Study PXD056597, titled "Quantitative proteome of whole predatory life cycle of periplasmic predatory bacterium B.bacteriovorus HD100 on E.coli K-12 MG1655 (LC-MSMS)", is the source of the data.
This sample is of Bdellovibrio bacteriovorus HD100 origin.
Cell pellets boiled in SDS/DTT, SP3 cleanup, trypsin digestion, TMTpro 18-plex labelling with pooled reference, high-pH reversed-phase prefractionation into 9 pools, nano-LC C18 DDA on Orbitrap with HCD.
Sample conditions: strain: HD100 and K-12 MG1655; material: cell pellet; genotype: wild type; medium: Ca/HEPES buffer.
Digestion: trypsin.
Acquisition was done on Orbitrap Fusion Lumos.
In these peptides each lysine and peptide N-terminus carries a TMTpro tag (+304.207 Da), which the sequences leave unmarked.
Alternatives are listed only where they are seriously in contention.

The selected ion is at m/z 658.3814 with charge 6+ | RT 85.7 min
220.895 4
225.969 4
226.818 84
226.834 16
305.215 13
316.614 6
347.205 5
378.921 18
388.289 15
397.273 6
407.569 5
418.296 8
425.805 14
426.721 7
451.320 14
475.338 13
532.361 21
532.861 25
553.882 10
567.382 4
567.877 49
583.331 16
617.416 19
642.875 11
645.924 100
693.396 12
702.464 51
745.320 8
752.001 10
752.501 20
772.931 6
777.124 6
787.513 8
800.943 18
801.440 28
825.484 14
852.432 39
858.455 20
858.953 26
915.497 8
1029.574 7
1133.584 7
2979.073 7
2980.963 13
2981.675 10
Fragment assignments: 347.21: y3; 583.33: y5; 852.43: y8; 426.72: y8^2+; 642.88: y9^2+; 693.40: y10^2+; 800.94: y13^2+; 418.30: b1; 425.81: b2^2+; 475.34: b3^2+; 532.36: b4^2+; 567.88: b5^2+; 617.42: b6^2+; 645.92: b7^2+; 702.46: b8^2+; 752.00: b9^2+; 787.51: b10^2+; 305.22: whole tag; 532.86: b4^2+ isotope; 801.44: y13^2+ isotope
Candidates, best first:
1. LKVNAVGLVASTENLINGSATKPGDVHTAR | 99%
Formula: C154[13C]21H297N43[15N]6O52 | Monoisotopic mass: 3944.2629 Da | Precursor mass error: -4.6 ppm | Explained intensity: 58% | Bonds covered: 16 of 29 | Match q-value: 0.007 | From protein: Probable cytosol aminopeptidase (pepA, Q6MH10) | Protein positions: 307-336 | Organism: Bdellovibrio bacteriovorus